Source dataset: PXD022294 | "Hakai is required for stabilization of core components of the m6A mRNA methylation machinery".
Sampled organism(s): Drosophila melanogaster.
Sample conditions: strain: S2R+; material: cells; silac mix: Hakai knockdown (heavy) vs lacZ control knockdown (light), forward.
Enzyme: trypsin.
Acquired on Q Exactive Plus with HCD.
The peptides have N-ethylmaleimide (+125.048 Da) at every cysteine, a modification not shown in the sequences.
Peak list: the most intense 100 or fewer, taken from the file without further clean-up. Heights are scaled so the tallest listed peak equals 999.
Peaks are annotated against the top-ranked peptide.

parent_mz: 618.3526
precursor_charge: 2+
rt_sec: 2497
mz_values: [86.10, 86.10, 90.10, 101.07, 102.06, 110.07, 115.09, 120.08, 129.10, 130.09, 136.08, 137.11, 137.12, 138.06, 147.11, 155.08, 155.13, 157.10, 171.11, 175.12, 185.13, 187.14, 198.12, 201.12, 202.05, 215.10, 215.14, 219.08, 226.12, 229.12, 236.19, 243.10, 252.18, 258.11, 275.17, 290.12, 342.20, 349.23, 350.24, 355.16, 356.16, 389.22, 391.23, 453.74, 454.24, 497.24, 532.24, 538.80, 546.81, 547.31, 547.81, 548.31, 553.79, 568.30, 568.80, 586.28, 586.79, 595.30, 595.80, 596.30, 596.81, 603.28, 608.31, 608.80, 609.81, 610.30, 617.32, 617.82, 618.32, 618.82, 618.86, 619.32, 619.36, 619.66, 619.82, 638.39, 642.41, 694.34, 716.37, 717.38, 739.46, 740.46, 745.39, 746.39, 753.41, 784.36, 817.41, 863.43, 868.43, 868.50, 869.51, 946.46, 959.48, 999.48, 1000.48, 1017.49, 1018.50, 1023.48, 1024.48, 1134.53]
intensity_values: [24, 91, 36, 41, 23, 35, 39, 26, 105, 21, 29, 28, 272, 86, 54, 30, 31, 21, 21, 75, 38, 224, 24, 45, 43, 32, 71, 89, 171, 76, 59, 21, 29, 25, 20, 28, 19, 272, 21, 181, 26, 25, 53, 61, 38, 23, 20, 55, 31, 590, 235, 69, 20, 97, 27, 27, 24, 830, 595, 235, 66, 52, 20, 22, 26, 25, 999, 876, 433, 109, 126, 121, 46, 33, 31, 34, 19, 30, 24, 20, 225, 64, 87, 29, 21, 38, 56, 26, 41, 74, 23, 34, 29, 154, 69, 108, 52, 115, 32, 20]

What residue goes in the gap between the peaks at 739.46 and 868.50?
The match is glutamate (E): gap 129.04, residue mass 129.04.

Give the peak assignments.
Imm-Q: 101.07
Imm-E: 102.06
a2: 115.09
y1-H2O: 137.12
y1: 155.13
y2: 252.18
y3: 349.23
y3+i: 350.24
int. PQE: 355.16
int. PQE+i: 356.16
int. PPPV: 391.23
b5: 497.24
y10-NH3(2+): 538.80
y10(2+): 547.31
y10(2+)+i: 547.81
y10(2+)+2i: 548.31
y6: 642.41
y7: 739.46
y7+i: 740.46
y8: 868.50

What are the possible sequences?
AAPQEPPPVPPK[Label:13C(6)15N(2)] (90%)

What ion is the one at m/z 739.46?
The signal at m/z 739.46 is annotated y7: the last 7 residues (PPPVPPK), charge 1+.

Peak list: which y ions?
y1, y2, y3, y6, y7, y8 and y10.